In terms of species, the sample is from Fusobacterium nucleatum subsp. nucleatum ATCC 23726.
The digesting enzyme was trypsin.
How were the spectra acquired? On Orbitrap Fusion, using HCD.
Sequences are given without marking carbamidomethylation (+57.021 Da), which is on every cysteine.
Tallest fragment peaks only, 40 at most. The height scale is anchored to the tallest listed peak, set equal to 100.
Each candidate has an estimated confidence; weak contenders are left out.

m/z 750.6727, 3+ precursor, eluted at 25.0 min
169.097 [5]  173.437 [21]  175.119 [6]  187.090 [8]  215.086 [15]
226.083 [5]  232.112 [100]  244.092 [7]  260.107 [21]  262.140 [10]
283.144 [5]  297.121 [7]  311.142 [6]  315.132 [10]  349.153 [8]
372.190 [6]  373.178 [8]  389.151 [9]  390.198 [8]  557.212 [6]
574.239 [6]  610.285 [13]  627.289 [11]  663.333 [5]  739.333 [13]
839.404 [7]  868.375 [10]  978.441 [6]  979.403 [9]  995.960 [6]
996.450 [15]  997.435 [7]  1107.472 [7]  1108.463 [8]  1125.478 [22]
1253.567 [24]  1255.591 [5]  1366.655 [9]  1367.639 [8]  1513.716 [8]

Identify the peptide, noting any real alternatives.
CVENAYFIKEQEEGYQDK, high, 99%

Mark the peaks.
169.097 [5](?)  173.437 [21](?)  175.119 [6](?)  187.090 [8](y3-NH3^2+)  215.086 [15](?)
226.083 [5](internal EN-H2O)  232.112 [100](a2)  244.092 [7](internal EN)  260.107 [21](b2)  262.140 [10](y2)
283.144 [5](internal YF-CO)  297.121 [7](internal ENA-H2O)  311.142 [6](internal YF)  315.132 [10](internal ENA)  349.153 [8](internal NAY)
372.190 [6](y3-H2O)  373.178 [8](y3-NH3)  389.151 [9](b3)  390.198 [8](y3)  557.212 [6](b5-NH3)
574.239 [6](b5)  610.285 [13](y5)  627.289 [11](y10^2+)  663.333 [5](?)  739.333 [13](y6)
839.404 [7](?)  868.375 [10](y7)  978.441 [6](?)  979.403 [9](y8-NH3)  995.960 [6](y16^2+)
996.450 [15](?)  997.435 [7](b8)  1107.472 [7](y9-H2O)  1108.463 [8](y9-NH3)  1125.478 [22](y9)
1253.567 [24](y10)  1255.591 [5](?)  1366.655 [9](y11)  1367.639 [8](?)  1513.716 [8](y12)

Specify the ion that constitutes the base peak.
m/z: 232.112 | Ion: a2 | Description: the first 2 residues (CV), charge 1+, minus CO

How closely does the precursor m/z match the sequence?
Computed m/z 750.6722, giving +0.7 ppm error.

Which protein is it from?
Tyrosine phenol-lyase (tpl, Q8RHM6), residues 221 to 238.